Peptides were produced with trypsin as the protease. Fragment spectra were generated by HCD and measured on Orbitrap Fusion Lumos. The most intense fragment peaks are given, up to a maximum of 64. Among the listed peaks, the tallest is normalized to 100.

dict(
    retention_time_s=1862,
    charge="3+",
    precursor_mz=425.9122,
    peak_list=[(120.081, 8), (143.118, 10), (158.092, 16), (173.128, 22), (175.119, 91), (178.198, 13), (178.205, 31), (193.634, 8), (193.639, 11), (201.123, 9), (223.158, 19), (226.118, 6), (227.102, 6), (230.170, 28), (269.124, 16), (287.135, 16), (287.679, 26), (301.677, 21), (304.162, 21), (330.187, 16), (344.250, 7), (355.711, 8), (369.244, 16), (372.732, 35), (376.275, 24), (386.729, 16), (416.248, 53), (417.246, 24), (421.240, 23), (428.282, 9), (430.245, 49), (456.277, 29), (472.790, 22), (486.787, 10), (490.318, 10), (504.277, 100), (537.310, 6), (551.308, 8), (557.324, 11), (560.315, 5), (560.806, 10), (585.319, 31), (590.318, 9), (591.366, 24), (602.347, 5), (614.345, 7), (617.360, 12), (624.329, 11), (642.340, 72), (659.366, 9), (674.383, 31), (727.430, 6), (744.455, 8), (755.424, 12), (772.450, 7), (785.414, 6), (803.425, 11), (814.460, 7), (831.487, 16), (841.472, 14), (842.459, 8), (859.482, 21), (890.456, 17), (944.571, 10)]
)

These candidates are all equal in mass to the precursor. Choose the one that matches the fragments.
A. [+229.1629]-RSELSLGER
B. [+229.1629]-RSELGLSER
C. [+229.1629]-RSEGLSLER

Pick C, [+229.1629]-RSEGLSLER. Per candidate, the matched b and y ions number 10 for A, 13 for B and 19 for C.

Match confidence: very high, 99%
Assigned peaks:
504.277 → y(4)
175.119 → y(1)
642.340 → b(4)-NH3
430.245 → b(6)^2+
674.383 → y(6)
585.319 → b(3)-NH3
456.277 → b(2)-NH3
230.170 → whole tag
417.246 → y(3)
421.240 → b(6)-H2O^2+
173.128 → LS-CO internal
304.162 → y(2)
301.677 → b(3)^2+
859.482 → b(6)
890.456 → y(8)
386.729 → b(5)^2+
831.487 → a(6)
287.135 → y(2)-NH3
158.092 → y(1)-NH3
330.187 → b(4)^2+
841.472 → b(6)-H2O
617.360 → y(5)
755.424 → b(5)-NH3
193.639 → b(1)^2+
803.425 → y(7)
486.787 → b(7)^2+
659.366 → b(4)
201.123 → LS internal
744.455 → a(5)
842.459 → b(6)-NH3
551.308 → b(8)^2+
772.450 → b(5)
785.414 → y(7)-H2O
602.347 → b(3)